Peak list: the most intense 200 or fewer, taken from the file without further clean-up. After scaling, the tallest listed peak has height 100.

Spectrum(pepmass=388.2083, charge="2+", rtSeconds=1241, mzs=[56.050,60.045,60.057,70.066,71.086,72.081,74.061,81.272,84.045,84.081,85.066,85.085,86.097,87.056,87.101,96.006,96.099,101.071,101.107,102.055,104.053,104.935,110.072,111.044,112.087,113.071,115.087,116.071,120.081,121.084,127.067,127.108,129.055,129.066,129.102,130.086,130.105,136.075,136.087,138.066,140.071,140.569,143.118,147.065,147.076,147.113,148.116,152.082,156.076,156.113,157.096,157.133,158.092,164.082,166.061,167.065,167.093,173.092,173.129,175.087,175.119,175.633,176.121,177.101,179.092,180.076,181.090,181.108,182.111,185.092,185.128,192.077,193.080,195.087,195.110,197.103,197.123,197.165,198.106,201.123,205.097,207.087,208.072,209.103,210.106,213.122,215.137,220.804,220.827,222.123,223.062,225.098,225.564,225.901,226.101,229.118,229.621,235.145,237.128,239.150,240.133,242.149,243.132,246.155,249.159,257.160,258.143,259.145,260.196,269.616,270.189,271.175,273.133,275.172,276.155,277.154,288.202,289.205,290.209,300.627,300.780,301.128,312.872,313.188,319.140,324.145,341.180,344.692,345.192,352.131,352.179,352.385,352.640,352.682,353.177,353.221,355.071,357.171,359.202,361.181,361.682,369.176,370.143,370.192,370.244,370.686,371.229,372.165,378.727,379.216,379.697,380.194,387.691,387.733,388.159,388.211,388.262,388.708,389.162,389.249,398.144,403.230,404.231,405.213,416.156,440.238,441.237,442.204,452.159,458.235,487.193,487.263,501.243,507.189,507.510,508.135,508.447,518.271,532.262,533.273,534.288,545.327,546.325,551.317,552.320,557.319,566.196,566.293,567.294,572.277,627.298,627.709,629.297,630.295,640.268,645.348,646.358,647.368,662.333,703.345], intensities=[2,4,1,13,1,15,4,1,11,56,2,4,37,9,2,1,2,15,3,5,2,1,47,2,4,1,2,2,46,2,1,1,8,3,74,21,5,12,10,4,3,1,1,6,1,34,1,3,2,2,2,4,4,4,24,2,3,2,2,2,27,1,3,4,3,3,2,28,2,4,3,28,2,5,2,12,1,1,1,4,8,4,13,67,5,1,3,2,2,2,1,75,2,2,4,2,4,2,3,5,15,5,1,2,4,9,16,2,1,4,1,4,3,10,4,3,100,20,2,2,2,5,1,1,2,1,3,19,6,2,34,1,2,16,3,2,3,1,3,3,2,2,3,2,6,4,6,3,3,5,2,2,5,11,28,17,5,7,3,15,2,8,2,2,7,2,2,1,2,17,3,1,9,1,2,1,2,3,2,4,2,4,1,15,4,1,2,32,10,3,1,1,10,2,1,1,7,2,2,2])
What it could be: unidentified
Precursor neutral mass: 774.402 Da
Seems to contain ions of: FGNPGER, 2+, precursor 388.69. Ions: y1 175.119, b2 205.097, b3 319.140, y3 361.181, y4 458.235, y5 572.277, y6 629.297

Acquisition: Species sampled: Homo sapiens. Sample details: strain: HEK293; material: cell lysate; extract: GFP-Trap affinity pull-down. The enzyme used for digestion was trypsin. Mass spectrometer: Q Exactive HF-X. Fragmentation method: HCD.